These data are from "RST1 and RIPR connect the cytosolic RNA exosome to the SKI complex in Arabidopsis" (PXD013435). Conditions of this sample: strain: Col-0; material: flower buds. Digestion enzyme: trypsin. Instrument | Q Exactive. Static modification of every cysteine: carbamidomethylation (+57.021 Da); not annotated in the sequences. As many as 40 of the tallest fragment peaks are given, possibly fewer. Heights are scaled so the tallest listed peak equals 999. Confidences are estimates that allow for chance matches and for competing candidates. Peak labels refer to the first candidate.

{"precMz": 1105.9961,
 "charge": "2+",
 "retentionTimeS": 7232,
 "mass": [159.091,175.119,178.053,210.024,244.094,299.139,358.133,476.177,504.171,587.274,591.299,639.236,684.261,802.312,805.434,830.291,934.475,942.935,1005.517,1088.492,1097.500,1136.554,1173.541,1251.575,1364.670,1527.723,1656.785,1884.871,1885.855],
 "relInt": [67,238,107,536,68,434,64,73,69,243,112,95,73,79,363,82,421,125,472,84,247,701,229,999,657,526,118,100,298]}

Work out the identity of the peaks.
1251.575	y(10)
1136.554	y(9)
1364.670	y(11)
1527.723	y(12)
1005.517	y(8)
299.139	a(2)
934.475	y(7)
805.434	y(6)
1097.500	prec-NH3 2+
175.119	y(1)
942.935	y(16) 2+
1656.785	y(13)
591.299	y(4)
1884.871	y(16)
830.291	b(7)-NH3
684.261	b(6)
244.094	internal-NE
358.133	internal-GGNE

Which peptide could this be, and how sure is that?
1. YYGGNEYIDMAETLCQKR, 99%

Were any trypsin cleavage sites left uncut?
missed=1; after K17.

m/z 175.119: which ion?
The peak at m/z 175.119 comes from y(1), that is, the last residue (R), charge 1+.

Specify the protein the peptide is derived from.
Serine hydroxymethyltransferase 1, mitochondrial (SHM1, Q9SZJ5), residues 111 to 128; the same sequence is also encoded elsewhere (other genes: 4).

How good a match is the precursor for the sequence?
Using the theoretical m/z of 1105.9959, one obtains an error of +0.2 ppm.